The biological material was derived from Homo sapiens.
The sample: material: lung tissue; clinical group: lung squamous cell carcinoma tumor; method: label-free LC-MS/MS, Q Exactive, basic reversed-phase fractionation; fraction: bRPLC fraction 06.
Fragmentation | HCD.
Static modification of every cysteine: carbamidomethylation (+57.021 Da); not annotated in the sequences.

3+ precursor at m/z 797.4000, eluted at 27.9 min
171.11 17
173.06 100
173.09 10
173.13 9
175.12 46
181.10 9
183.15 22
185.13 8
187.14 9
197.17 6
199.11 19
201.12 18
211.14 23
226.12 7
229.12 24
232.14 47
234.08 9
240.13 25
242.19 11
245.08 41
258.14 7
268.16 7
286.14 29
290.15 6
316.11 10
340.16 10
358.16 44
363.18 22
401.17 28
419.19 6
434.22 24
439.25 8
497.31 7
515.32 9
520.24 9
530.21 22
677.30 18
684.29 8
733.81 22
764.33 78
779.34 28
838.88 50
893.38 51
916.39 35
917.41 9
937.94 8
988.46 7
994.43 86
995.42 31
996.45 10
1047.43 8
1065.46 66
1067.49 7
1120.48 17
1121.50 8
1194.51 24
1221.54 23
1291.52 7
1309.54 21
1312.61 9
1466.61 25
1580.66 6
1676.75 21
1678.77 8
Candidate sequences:
1. RRKLQ[+0.9840]RELDEATESNEAMGR 90%
2. RRKLQRELDEATESNEAMGR at M+1 5%
Formula: C95H164N34O36S
Backbone bonds with an ion: 11 of 19
Organism: Homo sapiens
Observed mass: 2389.178 Da
Ions assigned for the leading candidate: y9 = 994.43, y7 = 764.33, y10 = 1065.46, y8 = 893.38, y2 = 232.14, y1 = 175.12, int ELD = 358.16, y11 = 1194.51, y4 = 434.22, y3 = 363.18, y12 = 1309.54, y6 = 677.30, int DEA = 316.11, y12-18 = 1291.52
Probable second peptide in the scan: KLTATPTPLGGMTGFHMQTEDR, 3+, precursor 797.06. Ions: b2 = 242.19, y2 = 290.15, y3 = 419.19, b5 = 515.32, y4 = 520.24, y6 = 779.34, y7 = 916.39, y9 = 1120.48, y10 = 1221.54, y13 = 1466.61, y15 = 1676.75